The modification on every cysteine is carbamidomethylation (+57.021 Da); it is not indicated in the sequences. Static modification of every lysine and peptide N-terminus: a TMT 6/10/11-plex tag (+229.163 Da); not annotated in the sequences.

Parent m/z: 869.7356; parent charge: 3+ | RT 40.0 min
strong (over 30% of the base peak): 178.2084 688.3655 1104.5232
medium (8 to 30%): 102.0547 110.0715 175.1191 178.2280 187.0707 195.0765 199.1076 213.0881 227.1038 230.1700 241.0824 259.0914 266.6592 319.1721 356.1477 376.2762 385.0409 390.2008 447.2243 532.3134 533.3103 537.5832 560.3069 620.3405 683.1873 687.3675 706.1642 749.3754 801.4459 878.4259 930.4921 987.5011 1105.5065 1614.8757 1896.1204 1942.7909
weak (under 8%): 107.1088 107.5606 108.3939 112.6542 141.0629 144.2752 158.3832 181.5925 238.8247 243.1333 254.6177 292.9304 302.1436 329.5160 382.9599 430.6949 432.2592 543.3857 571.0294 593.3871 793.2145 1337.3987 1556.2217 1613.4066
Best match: CGIQLEGEEEEPEEESTLGSR (99%)
Elemental formula: C103[13C]4H172N27[15N]O45S
Monoisotopic mass: 2606.1857 Da
Protein: Ryanodine receptor 1 (Ryr1, E9PZQ0)
Residues: 2043-2063
Organism: Mus musculus
Assignments: 102.0547 = immonium E | 175.1191 = y1+ | 230.1700 = whole tag | 302.1436 = y3-NH3+ | 319.1721 = y3+ | 356.1477 = internal EEP | 390.2008 = b1+ | 432.2592 = y4+ | 447.2243 = b2+ | 532.3134 = a3+ | 533.3103 = y5+ | 560.3069 = b3+ | 620.3405 = y6+ | 688.3655 = b4+ | 749.3754 = y7+ | 801.4459 = b5+ | 878.4259 = y8+ | 930.4921 = b6+ | 987.5011 = b7+ | 1104.5232 = y10+

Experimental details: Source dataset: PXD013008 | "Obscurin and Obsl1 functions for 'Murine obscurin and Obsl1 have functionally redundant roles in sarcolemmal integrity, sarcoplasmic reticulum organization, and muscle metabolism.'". Origin (species): Mus musculus. Proteins were subjected to digestion with trypsin. Acquisition details: instrument LTQ Orbitrap Elite, fragmentation HCD.